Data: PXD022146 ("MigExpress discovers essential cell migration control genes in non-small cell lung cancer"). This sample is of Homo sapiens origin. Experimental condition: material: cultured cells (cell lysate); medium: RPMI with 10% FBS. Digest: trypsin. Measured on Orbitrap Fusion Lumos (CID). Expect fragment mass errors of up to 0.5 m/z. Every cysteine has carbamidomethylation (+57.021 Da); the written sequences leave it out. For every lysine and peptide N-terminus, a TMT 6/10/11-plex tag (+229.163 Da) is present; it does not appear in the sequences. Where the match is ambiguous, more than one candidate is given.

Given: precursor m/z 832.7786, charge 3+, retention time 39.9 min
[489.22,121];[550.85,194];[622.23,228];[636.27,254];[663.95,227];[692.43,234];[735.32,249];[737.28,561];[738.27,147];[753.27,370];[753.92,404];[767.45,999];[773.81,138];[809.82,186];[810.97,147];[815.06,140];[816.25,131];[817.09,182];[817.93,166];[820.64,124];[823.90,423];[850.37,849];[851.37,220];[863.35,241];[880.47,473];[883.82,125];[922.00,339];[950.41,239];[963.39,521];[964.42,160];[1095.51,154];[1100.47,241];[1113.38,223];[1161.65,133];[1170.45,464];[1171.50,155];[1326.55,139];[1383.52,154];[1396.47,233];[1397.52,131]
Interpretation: TQYLQSYGPEHLLTFSNLR (firm)
Monoisotopic mass: 2495.3012 Da | Matched intensity: 82% | Protein match: Vacuolar protein sorting-associated protein 33B (VPS33B, Q9H267) | Taxon: Homo sapiens | Neutral mass: 2495.314 Da | Order not shown by the fragments: T1-Y3, P9-E10, S16-L18
Ion assignments: 489.22: y4 | 550.85: y9^2 | 622.23: b3 | 636.27: y5 | 663.95: y11^2 | 692.43: y12^2 | 735.32: b4 | 737.28: y6 | 738.27: y6+i | 767.45: b11^2 | 773.81: y13^2 | 823.90: b12^2 | 850.37: y7 | 851.37: y7+i | 863.35: b5 | 880.47: b13^2 | 922.00: b14-18^2 | 950.41: b6 | 963.39: y8 | 964.42: y8+i | 1095.51: b7-18 | 1100.47: y9 | 1113.38: b7 | 1161.65: b18^2 | 1170.45: b8 | 1171.50: b8+i | 1326.55: y11 | 1383.52: y12 | 1396.47: b10 | 1397.52: b10+i